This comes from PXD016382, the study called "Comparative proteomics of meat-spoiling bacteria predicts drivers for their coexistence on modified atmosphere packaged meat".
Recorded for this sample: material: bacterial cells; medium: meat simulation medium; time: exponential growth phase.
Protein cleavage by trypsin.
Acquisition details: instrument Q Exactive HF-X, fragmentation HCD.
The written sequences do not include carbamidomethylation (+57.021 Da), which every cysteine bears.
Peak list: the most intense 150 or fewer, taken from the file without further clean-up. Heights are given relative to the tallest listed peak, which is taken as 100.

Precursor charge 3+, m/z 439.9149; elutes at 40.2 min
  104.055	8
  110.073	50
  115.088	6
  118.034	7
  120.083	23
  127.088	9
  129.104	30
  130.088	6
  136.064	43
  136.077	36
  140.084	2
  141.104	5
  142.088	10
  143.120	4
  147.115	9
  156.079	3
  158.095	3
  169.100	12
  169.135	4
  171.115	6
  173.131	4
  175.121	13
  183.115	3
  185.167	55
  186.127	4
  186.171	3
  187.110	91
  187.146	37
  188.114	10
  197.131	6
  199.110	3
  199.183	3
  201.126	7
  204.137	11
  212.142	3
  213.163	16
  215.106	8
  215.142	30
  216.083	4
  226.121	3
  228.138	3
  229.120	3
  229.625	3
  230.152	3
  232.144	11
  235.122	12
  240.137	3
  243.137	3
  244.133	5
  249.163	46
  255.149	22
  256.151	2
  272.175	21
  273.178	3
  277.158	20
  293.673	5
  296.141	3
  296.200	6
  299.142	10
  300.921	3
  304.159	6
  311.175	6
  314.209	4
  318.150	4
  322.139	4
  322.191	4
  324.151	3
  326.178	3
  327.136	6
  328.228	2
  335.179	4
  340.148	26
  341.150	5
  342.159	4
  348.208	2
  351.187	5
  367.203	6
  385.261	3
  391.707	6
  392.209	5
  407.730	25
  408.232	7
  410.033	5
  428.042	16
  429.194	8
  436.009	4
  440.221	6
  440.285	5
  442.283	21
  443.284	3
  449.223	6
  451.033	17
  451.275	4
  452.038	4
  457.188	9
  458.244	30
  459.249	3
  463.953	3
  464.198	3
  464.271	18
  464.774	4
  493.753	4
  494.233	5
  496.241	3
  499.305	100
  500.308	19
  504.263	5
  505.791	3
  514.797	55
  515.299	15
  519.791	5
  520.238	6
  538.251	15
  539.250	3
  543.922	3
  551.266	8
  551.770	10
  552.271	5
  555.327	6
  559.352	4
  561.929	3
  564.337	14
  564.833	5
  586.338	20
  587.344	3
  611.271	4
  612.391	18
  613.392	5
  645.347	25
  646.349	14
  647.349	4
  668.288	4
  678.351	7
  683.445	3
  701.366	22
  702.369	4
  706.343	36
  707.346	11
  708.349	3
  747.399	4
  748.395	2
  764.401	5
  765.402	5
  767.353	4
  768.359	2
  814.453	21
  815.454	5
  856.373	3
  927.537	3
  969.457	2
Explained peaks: 104.055 is immonium M, 110.073 is immonium H, 158.095 is y1-NH3, 175.121 is y1, 228.138 is int LGG, 255.149 is y2-NH3, 256.151 is y2-NH3 M+1, 272.175 is y2, 273.178 is y2 M+1, 322.139 is b3-H2O, 340.148 is b3, 341.150 is b3 M+1, 367.203 is int PTPA, 385.261 is y3, 442.283 is y4, 443.284 is y4 M+1, 499.305 is y5, 500.308 is y5 M+1, 520.238 is b5-H2O, 538.251 is b5, 539.250 is b5 M+1, 612.391 is y6, 613.392 is y6 M+1, 678.351 is a7, 706.343 is b7, 707.346 is b7 M+1, 708.349 is b7 M+2
Best candidate: AMHPTPALGGLPR
Reliability: 0.99
PTMs: none | Calculated monoisotopic mass: 1316.7023 Da | Precursor mass error: +15.6 ppm | Explained intensity: 26% | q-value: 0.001 | Neutral mass: 1316.723 Da | Residues the ladder does not order: A1-H3, P4-T5, P6-A7